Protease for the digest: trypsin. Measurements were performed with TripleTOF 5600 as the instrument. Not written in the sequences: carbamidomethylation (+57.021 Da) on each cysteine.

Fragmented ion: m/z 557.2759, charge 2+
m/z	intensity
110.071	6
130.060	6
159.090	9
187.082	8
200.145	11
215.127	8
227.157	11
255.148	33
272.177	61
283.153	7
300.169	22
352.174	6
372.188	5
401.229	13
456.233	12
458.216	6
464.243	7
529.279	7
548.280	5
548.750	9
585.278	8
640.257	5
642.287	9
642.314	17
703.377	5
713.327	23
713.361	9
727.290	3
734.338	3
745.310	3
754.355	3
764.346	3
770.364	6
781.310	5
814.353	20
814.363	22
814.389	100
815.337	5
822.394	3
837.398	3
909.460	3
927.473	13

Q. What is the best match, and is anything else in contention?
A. WITAGESHGR
Chance of being right: 99%
Close rivals: none

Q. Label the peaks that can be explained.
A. 456.233 is y4, 585.278 is y5, 642.287 is y6, 713.327 is y7, 814.389 is y8, 927.473 is y9, 464.243 is y9^2, 300.169 is b2, 529.279 is b5, 352.174 is y3-17, 909.460 is y9-18, 272.177 is a2, 548.280 is precursor-18^2, 110.071 is Imm-H, 159.090 is Imm-W

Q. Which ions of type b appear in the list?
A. b2 and b5.

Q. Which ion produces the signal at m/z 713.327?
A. What appears at m/z 713.327 is y7, namely the last 7 residues (AGESHGR), charge 1+.

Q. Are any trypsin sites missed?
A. Zero missed sites.